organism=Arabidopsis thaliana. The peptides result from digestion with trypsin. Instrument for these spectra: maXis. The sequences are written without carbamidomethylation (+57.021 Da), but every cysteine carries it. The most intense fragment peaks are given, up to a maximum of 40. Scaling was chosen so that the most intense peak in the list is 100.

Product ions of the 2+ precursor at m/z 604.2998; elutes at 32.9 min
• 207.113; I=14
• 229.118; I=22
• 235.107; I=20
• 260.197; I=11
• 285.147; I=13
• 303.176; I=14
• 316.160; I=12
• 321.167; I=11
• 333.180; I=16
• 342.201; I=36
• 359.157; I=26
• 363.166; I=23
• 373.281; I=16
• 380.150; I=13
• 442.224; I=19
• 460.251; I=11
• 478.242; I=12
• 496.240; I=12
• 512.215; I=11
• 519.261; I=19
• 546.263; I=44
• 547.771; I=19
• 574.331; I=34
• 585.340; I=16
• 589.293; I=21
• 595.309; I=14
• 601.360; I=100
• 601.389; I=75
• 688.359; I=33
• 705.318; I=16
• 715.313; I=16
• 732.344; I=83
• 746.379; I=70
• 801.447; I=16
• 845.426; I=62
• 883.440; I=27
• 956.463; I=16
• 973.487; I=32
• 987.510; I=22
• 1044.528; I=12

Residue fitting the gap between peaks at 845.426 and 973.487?
The residue mass of glutamine (Q) is 128.059, which matches the gap of 128.061.

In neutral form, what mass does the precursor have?
Using (m/z − 1.00728) × 2, the mass is 1206.585 Da.

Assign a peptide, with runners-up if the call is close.
YAQLWNEQR
Match probability: 90%

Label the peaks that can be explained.
m/z 207.113: a2
m/z 235.107: b2
m/z 303.176: y2
m/z 363.166: b3
m/z 478.242: y7-H2O(2+)
m/z 546.263: y4
m/z 715.313: y5-NH3
m/z 732.344: y5
m/z 845.426: y6
m/z 956.463: y7-NH3
m/z 973.487: y7
m/z 1044.528: y8

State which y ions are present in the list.
y2, y4, y5, y6, y7 and y8.

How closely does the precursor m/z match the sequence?
Computed m/z 604.2964, giving +5.7 ppm error.